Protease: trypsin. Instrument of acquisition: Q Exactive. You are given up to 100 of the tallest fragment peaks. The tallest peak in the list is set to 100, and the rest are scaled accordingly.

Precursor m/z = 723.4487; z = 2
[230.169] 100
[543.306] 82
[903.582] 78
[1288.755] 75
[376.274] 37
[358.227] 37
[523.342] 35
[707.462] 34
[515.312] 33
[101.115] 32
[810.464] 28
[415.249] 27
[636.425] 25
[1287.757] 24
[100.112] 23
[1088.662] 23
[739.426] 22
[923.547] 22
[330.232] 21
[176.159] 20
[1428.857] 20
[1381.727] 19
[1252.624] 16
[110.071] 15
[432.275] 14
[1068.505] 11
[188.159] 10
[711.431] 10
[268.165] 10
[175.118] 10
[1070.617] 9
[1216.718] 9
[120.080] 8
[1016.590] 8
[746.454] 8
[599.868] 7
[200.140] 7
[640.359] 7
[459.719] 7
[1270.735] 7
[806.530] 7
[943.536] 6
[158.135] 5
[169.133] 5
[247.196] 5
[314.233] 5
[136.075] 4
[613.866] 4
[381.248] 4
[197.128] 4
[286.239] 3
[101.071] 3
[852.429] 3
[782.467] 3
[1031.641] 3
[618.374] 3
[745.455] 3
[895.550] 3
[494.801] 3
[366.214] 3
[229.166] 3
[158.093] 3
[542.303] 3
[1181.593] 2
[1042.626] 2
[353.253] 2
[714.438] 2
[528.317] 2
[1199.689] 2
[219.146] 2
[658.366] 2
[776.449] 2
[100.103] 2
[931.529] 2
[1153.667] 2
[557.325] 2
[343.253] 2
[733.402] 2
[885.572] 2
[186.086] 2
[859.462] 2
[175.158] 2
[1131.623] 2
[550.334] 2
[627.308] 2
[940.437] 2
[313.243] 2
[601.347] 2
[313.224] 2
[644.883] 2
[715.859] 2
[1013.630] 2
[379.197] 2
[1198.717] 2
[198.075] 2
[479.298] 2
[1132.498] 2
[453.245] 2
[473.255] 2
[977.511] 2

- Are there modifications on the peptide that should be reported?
  Yes: a TMT 6/10/11-plex tag on the N-terminus and a TMT 6/10/11-plex tag on K9.

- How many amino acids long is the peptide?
  It has 9 residues.

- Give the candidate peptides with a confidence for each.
  (tmt)-QGQPVALFK(tmt)
Assignment confidence: very strong
Alternative assignments: n/a

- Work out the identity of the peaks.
  230.169: intact tag, 543.306: b3, 903.582: y6, 376.274: y1, 358.227: b1, 523.342: y2, 707.462: y4, 515.312: a3, 810.464: b6, 415.249: b2, 636.425: y3, 1088.662: y8, 739.426: b5, 923.547: b7, 330.232: a1, 711.431: a5, 268.165: PVA internal, 1070.617: b8, 120.080: imm F, 640.359: b4, 806.530: y5, 169.133: PV-28 internal, 381.248: PVAL internal, 197.128: PV internal, 101.071: imm Q, 782.467: a6, 1031.641: y7, 895.550: a7, 158.093: GQ-28 internal, 1042.626: a8, 714.438: parent-18^2, 528.317: PVALF internal, 186.086: GQ internal

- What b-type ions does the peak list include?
  b1, b2, b3, b4, b5, b6, b7 and b8.

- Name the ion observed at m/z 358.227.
  m/z 358.227 is b1: the first residue (Q), charge 1+.

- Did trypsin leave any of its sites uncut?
  Missed sites: 0.

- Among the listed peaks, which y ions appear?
  y1, y2, y3, y4, y5, y6, y7 and y8.